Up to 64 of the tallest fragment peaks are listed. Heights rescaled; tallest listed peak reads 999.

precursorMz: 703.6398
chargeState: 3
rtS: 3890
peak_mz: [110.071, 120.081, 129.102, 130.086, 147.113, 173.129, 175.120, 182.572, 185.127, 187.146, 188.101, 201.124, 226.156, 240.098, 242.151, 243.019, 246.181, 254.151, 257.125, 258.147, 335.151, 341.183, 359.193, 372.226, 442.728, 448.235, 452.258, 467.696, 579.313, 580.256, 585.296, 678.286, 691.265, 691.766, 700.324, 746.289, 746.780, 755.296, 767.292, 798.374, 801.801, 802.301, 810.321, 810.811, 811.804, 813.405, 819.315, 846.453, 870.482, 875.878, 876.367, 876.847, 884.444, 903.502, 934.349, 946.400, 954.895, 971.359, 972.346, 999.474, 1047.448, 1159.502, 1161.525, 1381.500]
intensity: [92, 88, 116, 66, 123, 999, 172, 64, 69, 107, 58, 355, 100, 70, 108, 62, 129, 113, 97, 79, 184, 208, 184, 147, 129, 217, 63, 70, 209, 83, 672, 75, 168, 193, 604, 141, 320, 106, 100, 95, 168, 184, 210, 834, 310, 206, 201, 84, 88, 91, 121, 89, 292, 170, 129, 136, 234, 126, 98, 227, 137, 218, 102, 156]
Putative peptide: SLGTIQQC(cys)C(cam)DAIDHLC(cam)R [probable]
Modifications: cysteinylation on C8, carbamidomethylation on C9 and carbamidomethylation on C16; Elemental formula: C82H137N27O30S4; Theoretical neutral mass: 2107.8908 Da; Bonds covered: 15 of 16; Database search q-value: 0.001; Protein's organism: Homo sapiens
Assigned peaks: 175.120 = y(1), 335.151 = y(2), 448.235 = y(3), 585.296 = y(4), 700.324 = y(5), 813.405 = y(6), 884.444 = y(7), 442.728 = y(7)++, 999.474 = y(8), 1159.502 = y(9), 580.256 = y(9)++, 1381.500 = y(10), 691.265 = y(10)++, 755.296 = y(11)++, 819.315 = y(12)++, 954.895 = y(15)++, 201.124 = b(2), 258.147 = b(3), 359.193 = b(4), 746.289 = y(11)-H2O++, 746.780 = y(11)-NH3++, 810.321 = y(12)-H2O++, 810.811 = y(12)-NH3++, 341.183 = b(4)-H2O, 173.129 = a(2), 242.151 = int(IQ), 257.125 = int(QQ), 110.071 = immonium H, 691.766 = y(10)++ M+1

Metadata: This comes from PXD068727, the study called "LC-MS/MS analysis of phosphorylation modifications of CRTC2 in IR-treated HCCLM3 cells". The sample material stems from Homo sapiens. Experimental condition: strain: HCCLM3; material: cells; treatment: ionizing irradiation; extract: CRTC2 pull-down, tryptic digest. The proteins were cleaved with trypsin. The instrument was Orbitrap Eclipse, and the fragmentation method was HCD.